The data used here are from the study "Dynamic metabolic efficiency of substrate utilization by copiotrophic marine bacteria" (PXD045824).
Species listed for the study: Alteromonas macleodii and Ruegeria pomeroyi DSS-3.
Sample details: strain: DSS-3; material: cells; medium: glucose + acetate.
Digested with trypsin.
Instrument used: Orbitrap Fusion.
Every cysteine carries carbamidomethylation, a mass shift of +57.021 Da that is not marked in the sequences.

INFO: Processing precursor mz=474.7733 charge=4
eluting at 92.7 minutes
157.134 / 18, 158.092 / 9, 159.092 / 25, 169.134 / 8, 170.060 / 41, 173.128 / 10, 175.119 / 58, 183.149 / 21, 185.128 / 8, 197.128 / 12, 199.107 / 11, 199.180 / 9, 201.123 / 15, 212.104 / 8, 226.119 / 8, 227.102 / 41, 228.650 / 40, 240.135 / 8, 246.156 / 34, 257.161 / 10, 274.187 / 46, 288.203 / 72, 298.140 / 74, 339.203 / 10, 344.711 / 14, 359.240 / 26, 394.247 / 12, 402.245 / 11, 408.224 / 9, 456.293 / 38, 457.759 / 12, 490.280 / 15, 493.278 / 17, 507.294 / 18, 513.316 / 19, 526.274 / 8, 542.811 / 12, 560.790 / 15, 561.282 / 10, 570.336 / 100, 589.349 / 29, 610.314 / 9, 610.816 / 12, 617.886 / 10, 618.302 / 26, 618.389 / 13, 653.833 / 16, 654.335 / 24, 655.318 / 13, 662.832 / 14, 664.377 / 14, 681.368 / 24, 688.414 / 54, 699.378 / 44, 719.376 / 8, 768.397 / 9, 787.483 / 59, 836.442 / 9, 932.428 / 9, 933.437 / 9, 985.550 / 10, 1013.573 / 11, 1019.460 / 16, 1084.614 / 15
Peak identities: y1 +R (175.119), y2 +A (246.156), y3 +I (359.240), y4 +P (456.293), y4^2 (228.650), y5 +G (513.316), y5^2 (257.161), y6 +G (570.336), y7 +E (699.378), b2 +VP (197.128), b4 +AA (339.203), b6 +IH (589.349), b7 +V (688.414), b7^2 (344.711), b8 +V (787.483), b8^2 (394.247), b10 +PE (1013.573), b10^2 (507.294), b11 +A (1084.614), b11^2 (542.811), y1-NH3 (158.092), y7-H2O (681.368), a2 (169.134), internal AI-CO (157.134), internal AI (185.128), internal PE-CO (199.107), internal GGP (212.104), internal PE (227.102), internal PAA (240.135), internal PEA (298.140), internal PAAIH (490.280)
Sequence: VPAAIHVVPEALEGGPIAR - confident, 99%
Chemical formula: C86H142N24O24
Monoisotopic mass: 1895.0629 Da
Precursor mass error: +0.6 ppm
Bond coverage: 14 of 18
From protein: Phosphogluconate dehydratase (edd, Q5LP20)
Residues: 519-537
Order not fixed by the main ion series: V1-P2, I5-H6, P9-E10